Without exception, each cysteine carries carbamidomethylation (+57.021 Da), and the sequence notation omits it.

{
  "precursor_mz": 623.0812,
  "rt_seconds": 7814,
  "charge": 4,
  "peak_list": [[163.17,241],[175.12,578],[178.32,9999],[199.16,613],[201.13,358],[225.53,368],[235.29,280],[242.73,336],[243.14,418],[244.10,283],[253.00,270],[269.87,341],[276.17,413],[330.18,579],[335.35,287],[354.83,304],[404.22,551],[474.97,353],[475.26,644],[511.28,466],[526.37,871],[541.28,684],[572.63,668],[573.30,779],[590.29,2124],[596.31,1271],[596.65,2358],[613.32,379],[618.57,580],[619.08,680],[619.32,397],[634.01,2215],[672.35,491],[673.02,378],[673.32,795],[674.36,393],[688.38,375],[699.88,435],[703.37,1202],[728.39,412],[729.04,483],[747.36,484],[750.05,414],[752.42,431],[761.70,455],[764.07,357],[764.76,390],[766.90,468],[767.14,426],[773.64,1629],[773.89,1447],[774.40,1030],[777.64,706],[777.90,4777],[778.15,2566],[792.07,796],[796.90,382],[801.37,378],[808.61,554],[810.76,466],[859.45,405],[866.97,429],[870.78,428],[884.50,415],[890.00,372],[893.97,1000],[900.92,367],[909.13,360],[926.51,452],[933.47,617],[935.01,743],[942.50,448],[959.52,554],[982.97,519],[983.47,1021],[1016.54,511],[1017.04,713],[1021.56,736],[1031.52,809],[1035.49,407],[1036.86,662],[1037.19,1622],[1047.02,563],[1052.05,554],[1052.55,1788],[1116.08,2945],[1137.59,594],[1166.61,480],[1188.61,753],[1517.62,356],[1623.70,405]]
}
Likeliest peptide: VIPAKDWGHDLPAMLAAIDAQTR
Estimated probability: 99%
Elemental formula: C111H177N31O32S | Calculated monoisotopic mass: 2488.2897 Da | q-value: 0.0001 | Residues the ladder does not order: I2-A4, W7-G8, D10-M14, L15-A16
Explained peaks: 1116.08 c21 2+; 596.65 b17 3+ M+1; 634.01 b18 3+; 590.29 y5; 596.31 b17 3+; 703.37 y6; 774.40 y7; 983.47 z18 2+ M+1; 893.97 b17 2+; 526.37 c5; 792.07 z22 3+; 1021.56 c9; 1017.04 c19 2+ M+1; 572.63 b16 3+; 475.26 y4; 933.47 y17 2+; 618.57 prec-H2O 4+; 175.12 y1; 1047.02 z19 2+; 1052.05 c20 2+; 404.22 y3; 982.97 z18 2+; 1016.54 c19 2+; 672.35 b19 3+; 1166.61 c22 2+; 511.28 c9 2+; 942.50 z9; 866.97 c16 2+; 884.50 c8; 276.17 y2

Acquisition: Conditions of this sample: organism: Homo sapiens; method: Orbitrap Fusion Lumos, trypsin digest, EThcD. Peptides were generated by digestion with trypsin. Method used for fragmentation: EThcD.